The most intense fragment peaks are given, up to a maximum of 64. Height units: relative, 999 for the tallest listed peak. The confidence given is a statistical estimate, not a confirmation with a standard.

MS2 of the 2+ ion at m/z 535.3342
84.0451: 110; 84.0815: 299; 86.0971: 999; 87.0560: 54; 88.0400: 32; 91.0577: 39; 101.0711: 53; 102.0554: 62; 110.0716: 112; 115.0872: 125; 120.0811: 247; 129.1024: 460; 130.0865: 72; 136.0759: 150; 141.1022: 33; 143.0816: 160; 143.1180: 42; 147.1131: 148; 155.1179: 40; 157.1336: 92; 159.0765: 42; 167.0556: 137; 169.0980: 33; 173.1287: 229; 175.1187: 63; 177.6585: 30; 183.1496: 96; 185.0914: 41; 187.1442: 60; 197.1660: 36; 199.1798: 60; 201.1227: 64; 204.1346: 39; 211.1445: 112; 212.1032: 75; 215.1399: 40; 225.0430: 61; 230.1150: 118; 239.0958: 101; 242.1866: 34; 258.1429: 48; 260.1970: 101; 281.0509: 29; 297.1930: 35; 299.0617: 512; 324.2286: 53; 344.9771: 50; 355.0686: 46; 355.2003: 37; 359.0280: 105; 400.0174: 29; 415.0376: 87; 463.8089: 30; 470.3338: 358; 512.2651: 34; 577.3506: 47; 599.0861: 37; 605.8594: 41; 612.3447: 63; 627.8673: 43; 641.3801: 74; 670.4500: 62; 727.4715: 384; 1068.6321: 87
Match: AASIGSIPIIK, very high
Monoisotopic mass: 1068.6543 Da | Matched intensity: 49% | Backbone bonds with an ion: 7 of 10 | Neutral mass: 1068.654 Da | Residues the ladder does not order: S6-I7, P8-I9
Fragment annotation: 84.08 K-NH3 immonium, 86.10 L/I immonium, 115.09 a2, 129.10 y1-H2O, 130.09 y1-NH3, 143.08 b2, 147.11 y1, 212.10 b3-H2O, 230.12 b3, 242.19 y2-H2O, 258.14 int SIG, 260.20 y2, 324.23 int IPI, 355.20 int GSIP, 470.33 y4, 670.45 y6, 727.47 y7

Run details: This sample is of Candida albicans origin. Recorded for this sample: strain: T0; genotype: wild type; material: cells; medium: YPD; time: exponential phase (OD 1.0-1.5). The digest was prepared with trypsin. The data come from Q Exactive.